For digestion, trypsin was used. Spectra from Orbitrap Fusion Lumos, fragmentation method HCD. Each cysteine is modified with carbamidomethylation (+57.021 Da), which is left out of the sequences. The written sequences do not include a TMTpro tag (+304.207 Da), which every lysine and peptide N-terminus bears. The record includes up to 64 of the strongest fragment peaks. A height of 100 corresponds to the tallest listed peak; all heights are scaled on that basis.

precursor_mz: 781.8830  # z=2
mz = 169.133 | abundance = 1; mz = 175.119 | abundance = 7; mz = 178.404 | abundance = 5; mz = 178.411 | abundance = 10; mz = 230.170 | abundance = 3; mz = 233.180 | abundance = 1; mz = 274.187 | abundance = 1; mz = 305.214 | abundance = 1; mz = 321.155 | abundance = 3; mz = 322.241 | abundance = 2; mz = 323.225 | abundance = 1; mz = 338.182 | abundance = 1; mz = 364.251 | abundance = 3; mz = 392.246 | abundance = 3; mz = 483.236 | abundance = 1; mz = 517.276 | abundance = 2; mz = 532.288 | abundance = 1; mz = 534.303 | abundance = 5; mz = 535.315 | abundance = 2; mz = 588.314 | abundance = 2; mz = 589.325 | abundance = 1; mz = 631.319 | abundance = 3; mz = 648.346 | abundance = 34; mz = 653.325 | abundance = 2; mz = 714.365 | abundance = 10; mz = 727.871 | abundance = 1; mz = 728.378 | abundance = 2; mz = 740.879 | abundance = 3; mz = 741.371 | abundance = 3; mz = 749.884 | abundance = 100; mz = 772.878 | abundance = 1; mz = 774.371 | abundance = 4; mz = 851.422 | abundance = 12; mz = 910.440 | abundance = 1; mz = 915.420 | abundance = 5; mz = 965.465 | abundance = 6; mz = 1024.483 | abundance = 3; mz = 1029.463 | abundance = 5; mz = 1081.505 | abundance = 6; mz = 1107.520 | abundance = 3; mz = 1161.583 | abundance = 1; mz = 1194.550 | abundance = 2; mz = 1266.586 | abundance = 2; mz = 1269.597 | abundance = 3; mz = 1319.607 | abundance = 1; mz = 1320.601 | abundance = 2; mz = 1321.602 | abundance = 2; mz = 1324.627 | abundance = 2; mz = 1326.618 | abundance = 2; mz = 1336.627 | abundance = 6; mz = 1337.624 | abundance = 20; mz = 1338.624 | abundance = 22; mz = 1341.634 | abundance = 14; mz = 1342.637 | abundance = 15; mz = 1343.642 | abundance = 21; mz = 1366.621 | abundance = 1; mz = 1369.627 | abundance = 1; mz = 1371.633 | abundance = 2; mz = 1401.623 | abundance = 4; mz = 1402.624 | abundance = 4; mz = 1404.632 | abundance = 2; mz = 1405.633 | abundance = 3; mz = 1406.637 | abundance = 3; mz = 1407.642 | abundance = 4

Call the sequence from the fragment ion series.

The precursor ion at m/z 781.8830 carries charge 2+, so its neutral mass is 1561.751 Da.

The y ladder begins at 19.018 (water plus a proton) and is read from the C-terminus:
y1 175.119: +156.101 = R
y2 338.182: +163.063 = Y
y4 534.303: +196.121 = possibly P + V (order not shown)
y5 648.346: +114.043 = N
y7 910.440: +262.094 = possibly D + F, or M + M (order not shown)
y8 1024.483: +114.043 = N
MH+ exceeds the last y ion by 538.28, corresponding to possibly M(+15.99) + S, after taking off the terminal +304.21 (order not shown)

The b-ion series, read from the N-terminus, with a start of 1.007 (one proton):
b1 392.246: +391.239 = S with the terminal +304.21
b3 653.325: +261.079 = possibly C(+57.02) + T, or M(+15.99) + N (order not shown)
b5 915.420: +262.095 = possibly D + F, or M + M (order not shown)
b6 1029.463: +114.043 = N

Joining the ladders at b 392.246 and y 1024.483: 147.04 = M(+15.99)

Combined: SM(ox)N[gap 262.095]N[gap 196.121]YR. These steps give only the mass of each gap.

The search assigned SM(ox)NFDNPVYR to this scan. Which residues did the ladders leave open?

FD accounts for the 262.095 gap (calc. 262.095).
PV accounts for the 196.121 gap (calc. 196.121).
The peptide's calculated mass is 1561.752 Da.

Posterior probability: 99%
Matched peaks: y1 = 175.119 | whole tag = 305.214 | y2-NH3 = 321.155 | y2 = 338.182 | a1 = 364.251 | b1 = 392.246 | y4-NH3 = 517.276 | y4 = 534.303 | b3-CH4SO = 589.325 | y5-NH3 = 631.319 | y5 = 648.346 | b3 = 653.325 | precursor-CH4SO++ = 749.884 | precursor-H2O++ = 772.878 | b5-CH4SO = 851.422 | y7 = 910.440 | b5 = 915.420 | b6-CH4SO = 965.465 | y8 = 1024.483 | b6 = 1029.463 | y9-CH4SO = 1107.520 | b8-CH4SO = 1161.583